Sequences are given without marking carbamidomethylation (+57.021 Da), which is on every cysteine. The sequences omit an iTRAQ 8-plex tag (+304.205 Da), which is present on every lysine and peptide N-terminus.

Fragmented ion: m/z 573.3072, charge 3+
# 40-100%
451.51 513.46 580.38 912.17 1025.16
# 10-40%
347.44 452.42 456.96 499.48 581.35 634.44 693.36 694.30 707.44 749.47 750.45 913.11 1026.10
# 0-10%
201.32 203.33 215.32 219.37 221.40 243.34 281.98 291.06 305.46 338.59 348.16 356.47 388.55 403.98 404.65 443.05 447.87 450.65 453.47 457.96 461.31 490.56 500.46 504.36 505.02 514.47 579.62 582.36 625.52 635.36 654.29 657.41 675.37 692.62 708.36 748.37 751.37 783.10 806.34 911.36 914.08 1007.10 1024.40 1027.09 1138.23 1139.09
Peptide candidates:
* M[Oxidation]SDEEILEK - almost certain
Monoisotopic mass: 1716.9065 Da; Precursor mass error: -3.9 ppm; Explained intensity: 63%; Cleavages seen: 5 of 8; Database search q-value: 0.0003; Protein match: Serine/threonine-protein kinase PAK 1 (Pak1, P35465); Protein positions: 247-255; Observed mass: 1716.900 Da; Stretches of unproven order: M1-D3
Ion assignments: 451.51: y(1); 580.38: y(2); 693.36: y(3); 347.44: y(3) 2+; 403.98: y(4) 2+; 654.29: b(3); 912.17: b(5); 456.96: b(5) 2+; 513.46: b(6) 2+; 634.44: b(8) 2+; 675.37: y(3)-H2O; 452.42: y(1) M+1; 581.35: y(2) M+1; 694.30: y(3) M+1; 913.11: b(5) M+1

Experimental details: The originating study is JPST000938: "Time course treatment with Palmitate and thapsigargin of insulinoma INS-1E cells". The material is from Rattus rattus. Sample details: material: INS-1E insulinoma cells; strain: INS-1E. Digested with trypsin. Acquired on LTQ Orbitrap Velos with CID. Fragment m/z values are accurate only to about 0.5.